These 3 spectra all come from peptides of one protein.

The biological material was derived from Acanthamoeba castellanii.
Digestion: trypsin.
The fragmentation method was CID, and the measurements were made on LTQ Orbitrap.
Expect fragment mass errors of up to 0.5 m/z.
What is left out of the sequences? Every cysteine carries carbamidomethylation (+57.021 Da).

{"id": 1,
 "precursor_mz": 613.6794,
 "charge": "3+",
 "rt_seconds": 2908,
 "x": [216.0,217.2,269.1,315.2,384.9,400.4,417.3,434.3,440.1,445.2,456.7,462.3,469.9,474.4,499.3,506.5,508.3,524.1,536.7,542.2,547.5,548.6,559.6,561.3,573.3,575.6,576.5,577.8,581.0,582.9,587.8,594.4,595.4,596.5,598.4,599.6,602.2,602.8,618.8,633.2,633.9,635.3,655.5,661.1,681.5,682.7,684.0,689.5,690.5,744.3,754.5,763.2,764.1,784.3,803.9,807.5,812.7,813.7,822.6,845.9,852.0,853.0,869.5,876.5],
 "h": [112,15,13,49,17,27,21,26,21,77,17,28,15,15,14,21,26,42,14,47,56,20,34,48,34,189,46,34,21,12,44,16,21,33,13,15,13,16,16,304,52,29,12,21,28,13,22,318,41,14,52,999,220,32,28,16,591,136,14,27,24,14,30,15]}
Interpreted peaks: 573.3 (y5+) | 633.2 (y12++) | 763.2 (y14++ +FL) | 812.7 (y15++ +V) | 869.5 (y16++ +N) | 216.0 (b2+ +TN) | 315.2 (b3+ +V) | 462.3 (b4+ +F) | 445.2 (b4-NH3+) | 689.5 (y13++ or b6+)
Sequence: TNVFLNGGVHQVVSVIR 0.99

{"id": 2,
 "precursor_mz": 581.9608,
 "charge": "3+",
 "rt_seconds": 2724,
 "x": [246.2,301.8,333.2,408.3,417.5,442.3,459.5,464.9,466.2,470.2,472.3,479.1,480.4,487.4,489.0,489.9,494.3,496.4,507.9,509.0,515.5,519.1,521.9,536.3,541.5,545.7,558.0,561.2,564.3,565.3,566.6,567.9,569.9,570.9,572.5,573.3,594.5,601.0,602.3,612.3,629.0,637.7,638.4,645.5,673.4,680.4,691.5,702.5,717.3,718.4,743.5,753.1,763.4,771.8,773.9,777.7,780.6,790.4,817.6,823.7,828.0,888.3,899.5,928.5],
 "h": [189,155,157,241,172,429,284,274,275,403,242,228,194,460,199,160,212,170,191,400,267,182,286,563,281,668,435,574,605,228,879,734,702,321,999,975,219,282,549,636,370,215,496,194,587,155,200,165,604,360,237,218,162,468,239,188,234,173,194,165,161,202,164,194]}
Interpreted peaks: 487.4 (y4+) | 602.3 (y5+ +D) | 301.8 (y5++) | 717.3 (y6+ +D) | 489.0 (y8++ +CV) | 545.7 (y9++ +L) | 637.7 (y11++ +AN) | 780.6 (y14++ +TAI) | 470.2 (b5+) | 541.5 (b6+ +A) | 928.5 (b9+ +NLC) | 464.9 (b9++) | 718.4 (y6+ isotope)
Sequence: ALTAIANLCVDDPTNR 0.99

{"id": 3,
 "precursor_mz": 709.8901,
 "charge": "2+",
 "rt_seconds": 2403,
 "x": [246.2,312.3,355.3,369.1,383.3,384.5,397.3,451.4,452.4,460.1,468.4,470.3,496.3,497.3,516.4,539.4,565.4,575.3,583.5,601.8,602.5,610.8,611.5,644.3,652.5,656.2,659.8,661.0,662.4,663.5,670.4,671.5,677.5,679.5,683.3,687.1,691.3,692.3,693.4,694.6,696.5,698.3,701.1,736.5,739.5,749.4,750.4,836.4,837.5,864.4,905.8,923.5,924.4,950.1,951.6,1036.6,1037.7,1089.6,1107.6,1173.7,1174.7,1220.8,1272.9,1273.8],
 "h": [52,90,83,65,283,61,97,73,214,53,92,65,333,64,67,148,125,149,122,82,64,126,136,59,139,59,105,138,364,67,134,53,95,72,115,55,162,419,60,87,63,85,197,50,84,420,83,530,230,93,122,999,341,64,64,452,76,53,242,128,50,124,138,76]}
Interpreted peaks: 246.2 (y2+ +VK) | 575.3 (y5+ +DDV) | 662.4 (y6+ +S) | 749.4 (y7+ +S) | 836.4 (y8+ +S) | 923.5 (y9+ +S) | 1036.6 (y10+ +L) | 1107.6 (y11+ +A) | 610.8 (y12++ +L) | 312.3 (b3+ +VVL) | 383.3 (b4+ +A) | 496.3 (b5+ +L) | 583.5 (b6+ +S) | 670.4 (b7+ +S) | 1173.7 (b12+) | 1272.9 (b13+ +V) | 644.3 (y6-H2O+) | 1089.6 (y11-H2O+) | 601.8 (y12-H2O++) | 565.4 (b6-H2O+) | 652.5 (b7-H2O+) | 739.5 (b8-H2O+) | 355.3 (a4+) | 468.4 (a5+) | 701.1 (p-H2O++) | 384.5 (b4+ isotope) | 497.3 (b5+ isotope) | 663.5 (y6+ isotope) | 671.5 (b7+ isotope) | 750.4 (y7+ isotope) | 837.5 (y8+ isotope) | 924.4 (y9+ isotope) | 1037.7 (y10+ isotope) | 1174.7 (b12+ isotope) | 1273.8 (b13+ isotope)
Sequence: VVLALSSSSDDVVK 0.99

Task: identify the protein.
Vacuolar protein 8 (ACA1_275830, L8GQE7).

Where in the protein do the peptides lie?
ALTAIANLCVDDPTNR (302-317), VVLALSSSSDDVVK (329-342), TNVFLNGGVHQVVSVIR (442-458).

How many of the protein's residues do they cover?
47/519 residues (9%).